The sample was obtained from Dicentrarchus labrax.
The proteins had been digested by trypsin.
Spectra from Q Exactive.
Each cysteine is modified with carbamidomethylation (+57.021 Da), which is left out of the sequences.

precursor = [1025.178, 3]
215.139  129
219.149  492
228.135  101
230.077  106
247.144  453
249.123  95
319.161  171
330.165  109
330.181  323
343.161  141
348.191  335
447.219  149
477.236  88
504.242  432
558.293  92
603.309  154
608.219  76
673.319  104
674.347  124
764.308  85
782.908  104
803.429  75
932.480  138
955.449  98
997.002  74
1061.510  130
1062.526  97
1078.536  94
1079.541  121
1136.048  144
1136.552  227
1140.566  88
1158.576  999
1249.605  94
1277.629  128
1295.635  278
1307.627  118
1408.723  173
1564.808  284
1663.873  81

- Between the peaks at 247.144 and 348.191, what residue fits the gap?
  For a gap of 101.047, the match is threonine (T), with residue mass 101.048.

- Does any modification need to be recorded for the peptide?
  No, none.

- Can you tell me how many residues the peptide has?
  It has 31 residues.

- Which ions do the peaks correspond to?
  int TL at 215.139, a(2) at 219.149, int NL at 228.135, int DN at 230.077, b(2) at 247.144, int FT at 249.123, y(3) at 319.161, int TLD at 330.165, b(3)-H2O at 330.181, int LDN at 343.161, b(3) at 348.191, y(5) at 447.219, int FTLD at 477.236, y(6) at 504.242, b(5)-H2O at 558.293, y(7) at 603.309, b(6)-NH3 at 673.319, y(8) at 674.347, y(18) 2+ at 782.908, b(7) at 803.429, y(21) 2+ at 932.480, y(22) 2+ at 997.002, y(23) 2+ at 1078.536, y(24) 2+ at 1136.048, y(24) 2+ 13C at 1136.552, y(14)-H2O at 1140.566, y(14) at 1158.576, y(26) 2+ at 1249.605, y(15)-H2O at 1277.629, y(15) at 1295.635, y(16) at 1408.723, y(18) at 1564.808, y(19) at 1663.873

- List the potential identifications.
  VFTLDNLDYEAEVGVIHPGGTTAAVGGADGK
Posterior probability: 0.99
Lower-ranked matches: none

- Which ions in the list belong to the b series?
  b2, b3 and b7.

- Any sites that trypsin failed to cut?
  None were missed.

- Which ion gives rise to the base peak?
  m/z 1158.576 represents y(14), namely the last 14 residues (PGGTTAAVGGADGK), charge 1+.

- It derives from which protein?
  WD repeat-containing protein 1 (WDR1, E6ZG03), residues 444 to 474.